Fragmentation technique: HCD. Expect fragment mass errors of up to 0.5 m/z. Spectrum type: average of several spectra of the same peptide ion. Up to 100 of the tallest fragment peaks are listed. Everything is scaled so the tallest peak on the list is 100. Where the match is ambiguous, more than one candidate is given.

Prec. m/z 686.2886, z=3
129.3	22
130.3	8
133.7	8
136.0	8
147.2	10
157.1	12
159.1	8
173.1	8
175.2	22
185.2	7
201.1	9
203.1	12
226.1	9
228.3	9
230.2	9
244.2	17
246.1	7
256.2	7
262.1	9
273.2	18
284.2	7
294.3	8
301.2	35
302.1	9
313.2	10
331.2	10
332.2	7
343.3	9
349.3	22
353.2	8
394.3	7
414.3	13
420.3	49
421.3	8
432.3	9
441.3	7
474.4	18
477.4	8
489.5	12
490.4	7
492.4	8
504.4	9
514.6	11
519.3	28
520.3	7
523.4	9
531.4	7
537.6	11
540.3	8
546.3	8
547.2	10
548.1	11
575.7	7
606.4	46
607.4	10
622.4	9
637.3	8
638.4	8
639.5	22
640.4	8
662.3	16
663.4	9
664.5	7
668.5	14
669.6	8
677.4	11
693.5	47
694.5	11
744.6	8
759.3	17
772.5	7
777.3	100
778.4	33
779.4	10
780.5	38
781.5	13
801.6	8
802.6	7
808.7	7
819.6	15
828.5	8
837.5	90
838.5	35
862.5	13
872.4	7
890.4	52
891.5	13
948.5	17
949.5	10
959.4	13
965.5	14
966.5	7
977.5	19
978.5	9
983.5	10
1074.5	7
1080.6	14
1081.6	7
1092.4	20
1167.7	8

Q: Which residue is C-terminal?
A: That is arginine (R).

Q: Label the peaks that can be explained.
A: 175.2 -> y1 | 262.1 -> y2 | 349.3 -> y3 | 420.3 -> y4 | 519.3 -> y5 | 606.4 -> y6 | 693.5 -> y7 | 780.5 -> y8 | 837.5 -> y9 | 965.5 -> y10 | 1080.6 -> y11 | 1167.7 -> y12 | 301.2 -> b2 | 432.3 -> b3 | 662.3 -> b5 | 777.3 -> b6 | 890.4 -> b7 | 977.5 -> b8 | 489.5 -> b8^2 | 1092.4 -> b9 | 639.5 -> b11^2 | 819.6 -> b15^2 | 244.2 -> y2-H2O | 331.2 -> y3-H2O | 948.5 -> y10-NH3 | 414.3 -> b3-H2O | 759.3 -> b6-H2O | 872.4 -> b7-H2O | 959.4 -> b8-H2O | 1074.5 -> b9-H2O | 273.2 -> a2 | 136.0 -> immonium Y | 421.3 -> y4 M+1 | 520.3 -> y5 M+1 | 607.4 -> y6 M+1 | 694.5 -> y7 M+1 | 778.4 -> b6 M+1 | 781.5 -> y8 M+1 | 838.5 -> y9 M+1 | 891.5 -> b7 M+1 | 949.5 -> y10-NH3 M+1 | 966.5 -> y10 M+1 | 978.5 -> b8 M+1 | 1081.6 -> y11 M+1

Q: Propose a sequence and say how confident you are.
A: HYMDDDLSDQGSSSVASSR (confidence 99%)

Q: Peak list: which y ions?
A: y1, y2, y3, y4, y5, y6, y7, y8, y9, y10, y11 and y12.